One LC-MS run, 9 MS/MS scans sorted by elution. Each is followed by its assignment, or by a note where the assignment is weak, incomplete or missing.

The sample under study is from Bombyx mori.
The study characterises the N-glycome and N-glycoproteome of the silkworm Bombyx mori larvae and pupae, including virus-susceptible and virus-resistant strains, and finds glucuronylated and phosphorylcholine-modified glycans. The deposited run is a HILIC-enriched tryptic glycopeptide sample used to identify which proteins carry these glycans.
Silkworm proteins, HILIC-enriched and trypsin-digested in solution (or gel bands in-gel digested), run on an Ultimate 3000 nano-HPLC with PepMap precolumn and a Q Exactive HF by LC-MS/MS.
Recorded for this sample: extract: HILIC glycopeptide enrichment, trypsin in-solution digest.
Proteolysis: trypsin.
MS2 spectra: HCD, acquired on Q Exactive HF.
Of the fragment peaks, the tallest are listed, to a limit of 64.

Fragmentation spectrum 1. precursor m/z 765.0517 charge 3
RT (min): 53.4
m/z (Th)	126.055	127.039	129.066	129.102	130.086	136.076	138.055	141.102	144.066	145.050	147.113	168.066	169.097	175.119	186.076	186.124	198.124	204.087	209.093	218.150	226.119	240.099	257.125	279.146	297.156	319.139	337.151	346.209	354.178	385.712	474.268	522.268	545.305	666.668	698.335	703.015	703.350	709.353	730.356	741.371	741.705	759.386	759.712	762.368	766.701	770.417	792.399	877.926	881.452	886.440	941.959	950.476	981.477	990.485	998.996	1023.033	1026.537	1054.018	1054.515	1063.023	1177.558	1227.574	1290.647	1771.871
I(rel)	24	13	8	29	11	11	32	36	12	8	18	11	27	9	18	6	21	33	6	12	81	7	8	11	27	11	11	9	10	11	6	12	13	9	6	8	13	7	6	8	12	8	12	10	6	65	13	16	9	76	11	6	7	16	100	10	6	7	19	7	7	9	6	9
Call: APQPQPQQQLEQQPQAQQAK and a sodium ion in place of a proton (+21.982 Da), position not fixed by the fragments
Est. probability: 90%
Other contenders: none found
Assignments:
* 129.102 = y1-H2O
* 130.086 = y1-NH3
* 141.102 = a2
* 147.113 = y1
* 169.097 = b2
* 198.124 = internal-PQ-CO
* 218.150 = y2
* 226.119 = internal-PQ
* 257.125 = internal-QQ
* 279.146 = b3-H2O
* 297.156 = b3
* 346.209 = y3
* 354.178 = internal-QPQ
* 385.712 = y7++
* 474.268 = y4
* 522.268 = b5
* 545.305 = y5
* 730.356 = b7-NH3
* 741.371 = y19+++
* 741.705 = y19+++ iso1
* 770.417 = y7
* 877.926 = y15-NH3++
* 881.452 = y8-NH3
* 886.440 = y15++
* 941.959 = y16-NH3++
* 950.476 = y16++
* 990.485 = y17-NH3++
* 998.996 = y17++
* 1026.537 = y9
* 1054.018 = y18-H2O++
* 1054.515 = y18-NH3++
* 1063.023 = y18++
* 1177.558 = y10
* 1290.647 = y11
* 1771.871 = y15

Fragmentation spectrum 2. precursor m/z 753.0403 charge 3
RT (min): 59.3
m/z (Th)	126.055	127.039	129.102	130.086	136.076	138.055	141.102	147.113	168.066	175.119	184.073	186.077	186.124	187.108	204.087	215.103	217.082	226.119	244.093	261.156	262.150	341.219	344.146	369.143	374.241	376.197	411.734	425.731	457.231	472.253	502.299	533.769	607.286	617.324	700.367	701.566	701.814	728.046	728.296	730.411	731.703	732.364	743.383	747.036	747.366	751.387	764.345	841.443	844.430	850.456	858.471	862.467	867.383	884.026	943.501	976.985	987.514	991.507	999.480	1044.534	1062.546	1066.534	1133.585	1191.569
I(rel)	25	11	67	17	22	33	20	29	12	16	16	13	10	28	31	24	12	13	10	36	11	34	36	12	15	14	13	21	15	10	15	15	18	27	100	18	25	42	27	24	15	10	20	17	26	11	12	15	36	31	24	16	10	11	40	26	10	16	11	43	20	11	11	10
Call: (+57.02)-KKHNDAVSEM(+15.99)GEQLDQLNK
Est. probability: 60%
Other contenders: KKH(+57.02)NDAVSEM(+15.99)GEQLDQLNK [5%]
The doubt is over which residue is modified.
Assignments, taking the likeliest candidate:
* 129.102 = y1-H2O
* 130.086 = y1-NH3
* 147.113 = y1
* 186.124 = b1
* 261.156 = y2
* 374.241 = y3
* 376.197 = b6++
* 425.731 = b7++
* 502.299 = y4
* 533.769 = b9++
* 607.286 = b10++
* 617.324 = y5
* 730.411 = y6
* 731.703 = p-CH4SO+++
* 747.036 = p-H2O+++
* 747.366 = p-NH3+++
* 751.387 = b6
* 764.345 = b13++
* 841.443 = y7-NH3
* 850.456 = b7
* 858.471 = y7
* 987.514 = y8
* 1044.534 = y9
* 1066.534 = b9
* 1191.569 = y10

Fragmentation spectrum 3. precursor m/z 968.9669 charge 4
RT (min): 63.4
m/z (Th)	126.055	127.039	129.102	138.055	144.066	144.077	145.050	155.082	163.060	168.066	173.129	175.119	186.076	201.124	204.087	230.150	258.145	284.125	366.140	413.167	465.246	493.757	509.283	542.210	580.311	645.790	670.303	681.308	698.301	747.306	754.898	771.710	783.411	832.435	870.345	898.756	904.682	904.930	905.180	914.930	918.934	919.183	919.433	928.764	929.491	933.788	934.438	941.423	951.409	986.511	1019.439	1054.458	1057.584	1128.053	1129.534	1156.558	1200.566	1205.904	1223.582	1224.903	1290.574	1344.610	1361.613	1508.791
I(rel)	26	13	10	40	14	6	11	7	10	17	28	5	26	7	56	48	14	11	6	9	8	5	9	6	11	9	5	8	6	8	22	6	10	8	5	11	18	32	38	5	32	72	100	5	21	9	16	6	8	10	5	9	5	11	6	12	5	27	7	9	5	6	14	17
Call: (+57.02)-SIPGEEEGVGGVGANHAPPDDNHAPPAADKPPPEPQHK
Est. probability: 30%
Other contenders: none found
Assignments:
* 129.102 = y1-H2O
* 230.150 = a2
* 258.145 = b2
* 284.125 = internal-PGE
* 413.167 = internal-PGEE
* 465.246 = y8++
* 509.283 = y4
* 542.210 = internal-PGEEE
* 580.311 = internal-PPAADK
* 670.303 = b6
* 754.898 = y14++
* 832.435 = y7
* 904.682 = y36++++
* 904.930 = y36++++ iso1
* 905.180 = y36++++ iso2
* 929.491 = y8
* 1057.584 = y9
* 1128.053 = y21++
* 1205.904 = y36+++
* 1223.582 = y23-NH3++
* 1508.791 = y14

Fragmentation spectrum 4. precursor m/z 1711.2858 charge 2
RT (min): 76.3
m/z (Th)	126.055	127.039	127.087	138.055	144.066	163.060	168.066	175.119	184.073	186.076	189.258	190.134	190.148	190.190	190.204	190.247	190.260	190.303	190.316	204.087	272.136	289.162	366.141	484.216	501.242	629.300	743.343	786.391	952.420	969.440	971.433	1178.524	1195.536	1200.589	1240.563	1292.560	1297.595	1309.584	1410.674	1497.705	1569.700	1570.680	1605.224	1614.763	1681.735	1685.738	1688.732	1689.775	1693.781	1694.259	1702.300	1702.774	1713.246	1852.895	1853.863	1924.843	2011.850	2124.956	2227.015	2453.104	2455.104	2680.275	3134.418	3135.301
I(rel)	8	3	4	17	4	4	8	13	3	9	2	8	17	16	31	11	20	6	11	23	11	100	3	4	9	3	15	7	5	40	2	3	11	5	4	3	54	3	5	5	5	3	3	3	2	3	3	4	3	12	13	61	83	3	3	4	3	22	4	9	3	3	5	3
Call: (+57.02)-RPPYSQPGNQDISPGGGSPYNPEPENQPDNR
Est. probability: 35%
Other contenders: none found
Assignments:
* 175.119 = y1
* 272.136 = y2-NH3
* 289.162 = y2
* 484.216 = y4-NH3
* 501.242 = y4
* 629.300 = y5
* 743.343 = y6
* 786.391 = b6
* 952.420 = y8-NH3
* 969.440 = y8
* 1195.536 = y10
* 1292.560 = y11-NH3
* 1297.595 = b11
* 1309.584 = y11
* 1410.674 = b12
* 1497.705 = b13
* 1569.700 = y13
* 1702.774 = p-NH3++
* 1924.843 = y18
* 2124.956 = y20
* 2227.015 = b21
* 2453.104 = b23

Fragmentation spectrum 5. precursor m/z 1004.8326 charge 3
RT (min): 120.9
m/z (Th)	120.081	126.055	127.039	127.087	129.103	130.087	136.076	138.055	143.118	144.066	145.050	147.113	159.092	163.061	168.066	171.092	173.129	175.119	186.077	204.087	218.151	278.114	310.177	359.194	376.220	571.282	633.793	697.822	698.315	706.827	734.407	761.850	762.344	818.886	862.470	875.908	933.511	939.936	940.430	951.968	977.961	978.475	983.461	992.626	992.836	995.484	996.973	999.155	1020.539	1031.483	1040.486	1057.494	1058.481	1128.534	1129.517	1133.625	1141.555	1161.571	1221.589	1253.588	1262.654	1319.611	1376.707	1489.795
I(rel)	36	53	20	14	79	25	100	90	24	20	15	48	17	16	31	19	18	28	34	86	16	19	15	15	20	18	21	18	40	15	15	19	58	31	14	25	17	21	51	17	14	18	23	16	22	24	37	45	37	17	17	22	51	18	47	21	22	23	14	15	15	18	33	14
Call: RQ(+0.98)AEQELSDAHEQLNELSAQSASLSAAK
Est. probability: 55%
Other contenders: RQAEQ(+0.98)ELSDAHEQLNELSAQSASLSAAK [35%]
The doubt is over which residue is modified.
Assignments, taking the likeliest candidate:
* 129.103 = y1-H2O
* 130.087 = y1-NH3
* 147.113 = y1
* 218.151 = y2
* 359.194 = y4-NH3
* 376.220 = y4
* 633.793 = b11++
* 698.315 = b12++
* 734.407 = y8
* 762.344 = b13++
* 818.886 = b14++
* 862.470 = y9
* 875.908 = b15++
* 933.511 = y10
* 940.430 = b16++
* 996.973 = b17++
* 999.155 = p-NH3+++
* 1020.539 = y11
* 1031.483 = b18-H2O++
* 1040.486 = b18++
* 1058.481 = b9
* 1129.517 = b10
* 1133.625 = y12
* 1253.588 = b23-H2O++
* 1376.707 = y14
* 1489.795 = y15

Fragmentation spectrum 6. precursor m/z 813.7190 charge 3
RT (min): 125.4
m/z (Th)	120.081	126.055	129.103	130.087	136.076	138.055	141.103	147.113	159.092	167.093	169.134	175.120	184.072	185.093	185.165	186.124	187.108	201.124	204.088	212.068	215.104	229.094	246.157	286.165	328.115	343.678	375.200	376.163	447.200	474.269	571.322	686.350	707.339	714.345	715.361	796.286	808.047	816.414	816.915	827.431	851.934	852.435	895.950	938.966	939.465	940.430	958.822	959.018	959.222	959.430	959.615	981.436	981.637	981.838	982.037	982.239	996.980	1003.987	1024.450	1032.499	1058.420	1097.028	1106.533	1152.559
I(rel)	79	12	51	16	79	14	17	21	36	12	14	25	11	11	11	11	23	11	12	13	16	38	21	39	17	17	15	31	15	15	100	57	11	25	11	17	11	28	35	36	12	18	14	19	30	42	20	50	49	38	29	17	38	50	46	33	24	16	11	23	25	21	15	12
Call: NNFALGYQSGDFALH(+57.02)TNVDNGK
Est. probability: 25%
Other contenders: NNFALGYQSGDFALHTNVD(+57.02)NGK [5%]
The doubt is over which residue is modified.
Assignments, taking the likeliest candidate:
* 120.081 = imm(F)
* 129.103 = y1-H2O
* 130.087 = y1-NH3
* 136.076 = imm(Y)
* 147.113 = y1
* 186.124 = y2-H2O
* 187.108 = y2-NH3
* 212.068 = b2-NH3
* 229.094 = b2
* 376.163 = b3
* 447.200 = b4
* 808.047 = p-NH3+++
* 940.430 = y17++
* 996.980 = y18++
* 1032.499 = y19++
* 1097.028 = y20-H2O++

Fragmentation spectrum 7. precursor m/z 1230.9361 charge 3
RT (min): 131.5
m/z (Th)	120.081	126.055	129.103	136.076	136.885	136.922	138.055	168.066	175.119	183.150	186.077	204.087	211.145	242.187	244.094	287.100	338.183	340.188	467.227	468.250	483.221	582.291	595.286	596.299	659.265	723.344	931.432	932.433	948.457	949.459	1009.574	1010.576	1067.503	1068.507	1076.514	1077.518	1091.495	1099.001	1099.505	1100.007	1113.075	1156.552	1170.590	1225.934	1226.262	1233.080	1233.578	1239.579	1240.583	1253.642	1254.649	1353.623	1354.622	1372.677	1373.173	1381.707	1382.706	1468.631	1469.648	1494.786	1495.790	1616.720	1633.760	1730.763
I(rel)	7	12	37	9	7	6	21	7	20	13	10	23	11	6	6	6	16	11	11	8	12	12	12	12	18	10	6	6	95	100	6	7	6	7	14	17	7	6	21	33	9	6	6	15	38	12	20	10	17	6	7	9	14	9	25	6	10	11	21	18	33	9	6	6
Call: VSLKPEQQVEDQLPLEQNFN(+0.98)NYQPQQQEYR
Est. probability: 50%
Other contenders: VSLKPEQQVEDQLPLEQNFNN(+0.98)YQPQQQEYR [20%]; VSLKPEQQVEDQLPLEQN(+0.98)FNNYQPQQQEYR [10%]
The doubt is over which residue is modified.
Assignments, taking the likeliest candidate:
* 120.081 = imm(F)
* 136.076 = imm(Y)
* 175.119 = y1
* 338.183 = y2
* 340.188 = internal-PLE
* 467.227 = y3
* 468.250 = internal-PLEQ
* 483.221 = internal-PEQQ
* 582.291 = internal-PEQQV
* 595.286 = y4
* 723.344 = y5
* 931.432 = y7-NH3
* 932.433 = y7-NH3 iso1
* 948.457 = y7
* 949.459 = y7 iso1
* 1009.574 = b9
* 1010.576 = b9 iso1
* 1076.514 = y8
* 1077.518 = y8 iso1
* 1099.001 = y17++
* 1239.579 = y9
* 1253.642 = b11
* 1254.649 = b11 iso1
* 1353.623 = y10
* 1354.622 = y10 iso1
* 1381.707 = b12
* 1382.706 = b12 iso1
* 1494.786 = b13

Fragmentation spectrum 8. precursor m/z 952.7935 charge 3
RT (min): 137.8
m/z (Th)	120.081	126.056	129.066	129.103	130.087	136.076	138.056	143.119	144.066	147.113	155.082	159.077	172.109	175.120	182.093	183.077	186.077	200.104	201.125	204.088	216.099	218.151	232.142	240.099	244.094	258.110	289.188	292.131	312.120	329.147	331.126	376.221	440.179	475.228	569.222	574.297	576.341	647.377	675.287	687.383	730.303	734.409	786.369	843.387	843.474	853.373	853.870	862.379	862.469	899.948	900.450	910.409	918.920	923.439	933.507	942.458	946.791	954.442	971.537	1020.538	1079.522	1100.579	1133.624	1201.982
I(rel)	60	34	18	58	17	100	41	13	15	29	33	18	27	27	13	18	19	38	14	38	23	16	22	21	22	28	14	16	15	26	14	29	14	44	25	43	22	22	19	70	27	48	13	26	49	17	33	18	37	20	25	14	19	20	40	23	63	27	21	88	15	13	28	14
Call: QAEQELSDAHEQLN(+0.98)ELSAQSASLSAAK
Est. probability: 65%
Other contenders: QAEQELSDAHEQ(+0.98)LNELSAQSASLSAAK [30%]
The doubt is over which residue is modified.
Assignments, taking the likeliest candidate:
* 129.103 = y1-H2O
* 130.087 = y1-NH3
* 147.113 = y1
* 159.077 = internal-SA
* 172.109 = a2
* 182.093 = b2-H2O
* 183.077 = b2-NH3
* 200.104 = b2
* 201.125 = y2-NH3
* 216.099 = internal-QS
* 218.151 = y2
* 240.099 = internal-EQ-H2O
* 258.110 = internal-EQ
* 289.188 = y3
* 312.120 = b3-NH3
* 329.147 = b3
* 376.221 = y4
* 440.179 = b4-NH3
* 569.222 = b5-NH3
* 576.341 = y6
* 647.377 = y7
* 675.287 = b12-NH3++
* 734.409 = y8
* 786.369 = b7
* 853.373 = b15-H2O++
* 853.870 = b15-NH3++
* 862.379 = b15++
* 862.469 = y9
* 910.409 = b16-NH3++
* 918.920 = b16++
* 933.507 = y10
* 946.791 = p-H2O+++
* 1020.538 = y11
* 1079.522 = y21++
* 1133.624 = y12

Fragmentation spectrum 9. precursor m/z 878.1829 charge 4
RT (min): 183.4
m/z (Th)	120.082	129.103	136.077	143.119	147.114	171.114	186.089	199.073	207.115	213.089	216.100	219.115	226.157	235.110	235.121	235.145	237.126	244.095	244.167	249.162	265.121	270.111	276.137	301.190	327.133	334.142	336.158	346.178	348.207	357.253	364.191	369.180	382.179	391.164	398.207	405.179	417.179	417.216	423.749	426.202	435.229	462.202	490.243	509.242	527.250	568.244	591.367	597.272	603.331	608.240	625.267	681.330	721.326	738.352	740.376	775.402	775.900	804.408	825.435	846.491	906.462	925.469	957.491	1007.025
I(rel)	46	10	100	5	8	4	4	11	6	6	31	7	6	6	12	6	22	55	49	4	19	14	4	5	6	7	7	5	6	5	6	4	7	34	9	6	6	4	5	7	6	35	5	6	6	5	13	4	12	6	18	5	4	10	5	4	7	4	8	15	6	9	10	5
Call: (+57.02)-GEFAYIGPDGVTYAVTYVANEGGFQPSAPHIPK
Est. probability: 35%
Other contenders: none found
Assignments:
* 120.082 = imm(F)
* 129.103 = y1-H2O
* 136.077 = imm(Y)
* 143.119 = internal-IG-CO
* 147.114 = y1
* 171.114 = internal-IG
* 186.089 = internal-AN
* 207.115 = internal-AY-CO
* 213.089 = internal-PD
* 216.100 = a2
* 219.115 = internal-FA
* 226.157 = y2-H2O
* 235.110 = internal-AY
* 235.121 = internal-PH
* 237.126 = internal-TY-CO
* 244.095 = b2
* 244.167 = y2
* 265.121 = internal-TY
* 270.111 = internal-GPD
* 276.137 = internal-FQ
* 327.133 = internal-GPDG
* 336.158 = internal-TYA
* 346.178 = internal-VTY-H2O
* 348.207 = internal-PHI
* 357.253 = y3
* 364.191 = internal-VTY
* 369.180 = internal-PDGV
* 382.179 = internal-FAY
* 391.164 = b3
* 423.749 = y8++
* 435.229 = internal-VTYA
* 462.202 = b4
* 490.243 = internal-PSAPH
* 591.367 = y5
* 597.272 = a5
* 603.331 = internal-PSAPHI
* 625.267 = b5
* 738.352 = b6
* 775.402 = y15++
* 775.900 = y15++ iso1
* 846.491 = y8
* 906.462 = y17++